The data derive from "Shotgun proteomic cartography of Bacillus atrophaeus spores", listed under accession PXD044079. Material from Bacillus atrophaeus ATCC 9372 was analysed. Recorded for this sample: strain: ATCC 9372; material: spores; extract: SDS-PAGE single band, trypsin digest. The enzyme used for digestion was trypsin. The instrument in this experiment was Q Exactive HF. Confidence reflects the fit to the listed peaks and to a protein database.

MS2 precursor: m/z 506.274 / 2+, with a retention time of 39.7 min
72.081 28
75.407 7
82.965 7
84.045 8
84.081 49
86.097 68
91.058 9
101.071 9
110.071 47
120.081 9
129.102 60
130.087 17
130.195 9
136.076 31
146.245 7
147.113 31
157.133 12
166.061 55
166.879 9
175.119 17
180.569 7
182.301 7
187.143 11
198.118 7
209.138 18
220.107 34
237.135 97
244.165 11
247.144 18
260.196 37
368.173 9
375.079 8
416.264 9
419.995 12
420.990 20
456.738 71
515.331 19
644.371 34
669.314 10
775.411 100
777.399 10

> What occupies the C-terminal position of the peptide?
Arginine, R.

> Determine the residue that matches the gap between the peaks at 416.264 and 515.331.
The step is 99.067; valine (V) has residue mass 99.068 and matches it.

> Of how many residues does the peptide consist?
8 amino acid residues.

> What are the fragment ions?
y1 +R at 175.119 | y3 +LQ at 416.264 | y4 +V at 515.331 | y5 +E at 644.371 | y6 +M at 775.411 | y7^2 +H at 456.738 | b2 +VH at 237.135 | b3 +M at 368.173 | a2 at 209.138 | V immonium at 72.081 | E-18 immonium at 84.045 | L/I immonium at 86.097 | Q immonium at 101.071 | H immonium at 110.071

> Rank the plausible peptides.
VHMEVLQR (0.99)

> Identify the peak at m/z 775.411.
The signal at m/z 775.411 corresponds to y6, namely the last 6 residues (MEVLQR), charge 1+.

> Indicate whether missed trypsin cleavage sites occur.
None.

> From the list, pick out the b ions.
b2 and b3.